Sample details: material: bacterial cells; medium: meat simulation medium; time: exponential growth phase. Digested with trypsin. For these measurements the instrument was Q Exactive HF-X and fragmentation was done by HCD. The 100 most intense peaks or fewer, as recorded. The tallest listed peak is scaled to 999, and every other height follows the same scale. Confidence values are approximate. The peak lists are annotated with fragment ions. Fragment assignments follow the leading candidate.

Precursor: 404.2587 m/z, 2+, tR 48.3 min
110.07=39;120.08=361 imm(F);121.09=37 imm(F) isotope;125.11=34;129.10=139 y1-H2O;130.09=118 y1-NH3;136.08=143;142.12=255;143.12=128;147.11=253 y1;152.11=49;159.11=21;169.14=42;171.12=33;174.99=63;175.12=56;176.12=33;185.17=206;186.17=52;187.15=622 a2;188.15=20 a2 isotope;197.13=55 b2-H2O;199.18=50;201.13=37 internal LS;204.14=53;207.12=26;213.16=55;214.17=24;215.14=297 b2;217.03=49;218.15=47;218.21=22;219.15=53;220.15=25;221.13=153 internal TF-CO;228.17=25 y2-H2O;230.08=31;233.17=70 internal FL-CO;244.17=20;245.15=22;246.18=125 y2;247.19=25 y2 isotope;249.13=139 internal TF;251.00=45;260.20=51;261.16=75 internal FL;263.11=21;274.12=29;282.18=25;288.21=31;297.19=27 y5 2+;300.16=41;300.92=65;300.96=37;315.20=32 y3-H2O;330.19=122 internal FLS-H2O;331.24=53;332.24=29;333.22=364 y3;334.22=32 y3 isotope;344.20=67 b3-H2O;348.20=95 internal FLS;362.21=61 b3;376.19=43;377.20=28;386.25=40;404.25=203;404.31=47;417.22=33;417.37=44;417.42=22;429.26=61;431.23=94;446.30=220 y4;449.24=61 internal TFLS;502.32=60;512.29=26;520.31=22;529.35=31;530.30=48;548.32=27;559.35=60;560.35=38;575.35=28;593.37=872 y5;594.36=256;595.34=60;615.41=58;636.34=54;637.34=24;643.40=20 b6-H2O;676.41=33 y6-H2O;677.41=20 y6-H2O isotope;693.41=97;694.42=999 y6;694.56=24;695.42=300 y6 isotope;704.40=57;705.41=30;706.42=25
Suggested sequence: ITFLSVK
ID confidence: confident, 99%
Mods: none | Elemental formula: C39H66N8O10 | Precursor error: +15.7 ppm